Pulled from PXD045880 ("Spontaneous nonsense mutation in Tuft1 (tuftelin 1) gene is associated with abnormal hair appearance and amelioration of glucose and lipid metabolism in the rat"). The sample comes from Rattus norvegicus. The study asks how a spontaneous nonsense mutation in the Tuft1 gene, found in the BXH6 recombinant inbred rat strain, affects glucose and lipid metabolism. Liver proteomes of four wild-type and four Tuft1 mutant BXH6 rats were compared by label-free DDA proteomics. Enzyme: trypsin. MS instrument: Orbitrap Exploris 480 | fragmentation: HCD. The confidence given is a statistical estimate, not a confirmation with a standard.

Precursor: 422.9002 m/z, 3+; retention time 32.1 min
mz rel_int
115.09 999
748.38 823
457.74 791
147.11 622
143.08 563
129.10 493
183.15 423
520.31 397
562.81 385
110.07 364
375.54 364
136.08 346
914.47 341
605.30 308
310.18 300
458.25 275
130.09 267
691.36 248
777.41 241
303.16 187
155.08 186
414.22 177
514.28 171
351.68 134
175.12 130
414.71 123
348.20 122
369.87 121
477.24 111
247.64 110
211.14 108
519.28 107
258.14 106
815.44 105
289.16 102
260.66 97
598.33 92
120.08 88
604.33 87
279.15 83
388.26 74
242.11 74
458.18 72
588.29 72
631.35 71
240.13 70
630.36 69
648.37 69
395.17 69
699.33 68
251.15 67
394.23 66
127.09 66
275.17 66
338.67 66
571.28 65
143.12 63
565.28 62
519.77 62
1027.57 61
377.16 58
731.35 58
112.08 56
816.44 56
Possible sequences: {"AAPIHEQPLYK": "99%"}
Elemental formula: C59H91N15O16 | Monoisotopic mass: 1265.6768 Da | Mass error: +1.5 ppm | Explained intensity: 66% | Bonds covered: 9 of 10 | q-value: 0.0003 | From protein: Large ribosomal subunit protein mL37 (Mrpl37, Q6AXT0) | Organism: Rattus norvegicus
Ion assignments:
147.11 y1
310.18 y2
520.31 y4
260.66 y4++
648.37 y5
777.41 y6
914.47 y7
457.74 y7++
514.28 y8++
562.81 y9++
375.54 y9+++
598.33 y10++
143.08 b2
240.13 b3
129.10 y1-H2O
130.09 y1-NH3
631.35 y5-NH3
115.09 a2
183.15 internal PI-CO
211.14 internal PI
251.15 internal IH
348.20 internal PIH
377.16 internal HEQ-H2O
395.17 internal HEQ
477.24 internal PIHE
605.30 internal PIHEQ
110.07 imm(H)
136.08 imm(Y)